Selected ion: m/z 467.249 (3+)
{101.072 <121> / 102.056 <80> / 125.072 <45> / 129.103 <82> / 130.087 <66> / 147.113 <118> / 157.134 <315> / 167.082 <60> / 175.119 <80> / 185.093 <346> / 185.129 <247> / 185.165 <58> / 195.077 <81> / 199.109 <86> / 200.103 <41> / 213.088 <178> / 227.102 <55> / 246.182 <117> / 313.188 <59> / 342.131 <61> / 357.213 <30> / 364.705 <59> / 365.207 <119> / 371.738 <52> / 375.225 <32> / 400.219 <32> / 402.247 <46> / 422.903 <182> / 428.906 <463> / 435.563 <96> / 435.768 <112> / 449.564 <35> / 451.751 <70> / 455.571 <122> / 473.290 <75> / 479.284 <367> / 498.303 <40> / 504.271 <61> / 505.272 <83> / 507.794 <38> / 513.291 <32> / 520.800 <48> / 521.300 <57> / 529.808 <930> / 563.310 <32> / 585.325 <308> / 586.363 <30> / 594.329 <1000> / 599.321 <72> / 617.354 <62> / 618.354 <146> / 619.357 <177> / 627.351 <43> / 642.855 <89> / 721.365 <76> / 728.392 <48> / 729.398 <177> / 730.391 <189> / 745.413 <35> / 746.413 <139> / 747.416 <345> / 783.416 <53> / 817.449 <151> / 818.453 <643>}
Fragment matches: 101.072: immonium Q | 102.056: immonium E | 157.134: int LA-CO | 175.119: y1 | 185.093: a2 | 185.129: int LA | 195.077: b2-H2O | 199.109: int PE-CO | 213.088: b2 | 227.102: int PE | 342.131: b3 | 371.738: y6++ | 402.247: y3 | 428.906: y11+++ | 435.768: y7++ | 479.284: y8++ | 520.800: y9-H2O++ | 521.300: y9-NH3++ | 529.808: y9++ | 585.325: y10-H2O++ | 586.363: y5 | 594.329: y10++ | 642.855: y11++
Proposed peptide: DPETSQRLANLR
Confidence: very high
Lower-ranked matches: none
Explained intensity: 55% | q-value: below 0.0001 | Source protein: Serine hydroxymethyltransferase, mitochondrial (Shmt2, Q9CZN7) | Taxon: Mus musculus | Measured neutral mass: 1398.725 Da

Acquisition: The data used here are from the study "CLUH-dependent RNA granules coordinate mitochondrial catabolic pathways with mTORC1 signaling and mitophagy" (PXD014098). The specimen is from Mus musculus. Recorded for this sample: material: primary hepatocytes; genotype: liver-specific Cluh knockout. enzyme=trypsin. MS instrument: Q Exactive | fragmentation: HCD.